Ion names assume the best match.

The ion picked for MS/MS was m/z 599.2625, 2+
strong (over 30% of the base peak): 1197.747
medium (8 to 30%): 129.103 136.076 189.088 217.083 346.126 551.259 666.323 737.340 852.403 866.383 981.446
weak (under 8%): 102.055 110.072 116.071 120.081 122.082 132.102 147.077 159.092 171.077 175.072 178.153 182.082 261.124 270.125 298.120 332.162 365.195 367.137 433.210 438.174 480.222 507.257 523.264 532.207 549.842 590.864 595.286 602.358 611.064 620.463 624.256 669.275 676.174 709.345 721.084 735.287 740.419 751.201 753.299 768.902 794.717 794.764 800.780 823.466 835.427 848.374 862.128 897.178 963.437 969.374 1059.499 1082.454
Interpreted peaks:
217.083 → b2
189.088 → a2
852.403 → y7
346.126 → b3
666.323 → y6
981.446 → y8
480.222 → internal-DNHL
969.374 → b8
595.286 → y5
116.071 → y1
159.092 → imm W
438.174 → internal-ADNH
110.072 → imm H
102.055 → imm E
1082.454 → b9
532.207 → b4
963.437 → y8-H2O
367.137 → internal-DNH
365.195 → internal-NHL
Top candidate: SEEWADNHLP
Match probability: 99%
Chemical formula: C52H72N14O19
Monoisotopic mass: 1196.5098 Da
Error: +0.5 ppm
From protein: Perilipin-3 (PLIN3, O60664)
Taxon: Homo sapiens
Stretches of unproven order: S1-E2, D6-H8

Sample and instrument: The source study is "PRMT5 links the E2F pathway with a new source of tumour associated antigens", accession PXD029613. The sample comes from Homo sapiens. The sample: strain: HCT116; material: colon cancer cells. Digestion: none; peptides measured without protease treatment. These spectra were measured on Orbitrap Fusion Lumos.